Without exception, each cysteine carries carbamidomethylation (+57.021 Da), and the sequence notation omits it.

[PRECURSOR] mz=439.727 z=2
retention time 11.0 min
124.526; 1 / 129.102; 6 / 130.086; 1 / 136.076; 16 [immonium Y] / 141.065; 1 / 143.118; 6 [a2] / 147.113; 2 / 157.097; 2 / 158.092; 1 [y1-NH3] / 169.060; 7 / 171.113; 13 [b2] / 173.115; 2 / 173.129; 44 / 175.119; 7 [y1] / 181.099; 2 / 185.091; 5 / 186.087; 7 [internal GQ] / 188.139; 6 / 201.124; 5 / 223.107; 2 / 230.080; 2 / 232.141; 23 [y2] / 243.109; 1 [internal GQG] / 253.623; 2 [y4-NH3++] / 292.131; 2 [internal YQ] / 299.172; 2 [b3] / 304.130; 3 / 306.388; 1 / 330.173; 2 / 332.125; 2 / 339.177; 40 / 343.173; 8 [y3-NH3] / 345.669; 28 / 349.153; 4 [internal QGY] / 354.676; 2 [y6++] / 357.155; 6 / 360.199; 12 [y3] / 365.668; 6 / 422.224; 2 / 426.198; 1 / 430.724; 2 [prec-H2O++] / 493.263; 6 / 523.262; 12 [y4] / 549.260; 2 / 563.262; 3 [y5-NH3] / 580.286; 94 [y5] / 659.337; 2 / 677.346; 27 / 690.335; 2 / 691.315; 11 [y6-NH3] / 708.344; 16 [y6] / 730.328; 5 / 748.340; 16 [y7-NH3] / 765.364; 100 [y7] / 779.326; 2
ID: IGQGYQGR
Estimated probability: 99%
Modified residues: none
Share of listed intensity explained: 61%
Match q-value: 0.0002
Protein: Versican core protein (VCAN, A0A8P0NAS1)
Location: 94-101
Species: Canis lupus
Order not shown by the fragments: none

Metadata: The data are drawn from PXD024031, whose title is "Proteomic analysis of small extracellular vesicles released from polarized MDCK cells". Species: Canis lupus familiaris. Sample conditions: strain: MDCK; material: small extracellular vesicles (100,000 g pellet) from conditioned medium; medium: culture medium without fetal bovine serum. Proteolysis: trypsin. Acquired on Q Exactive.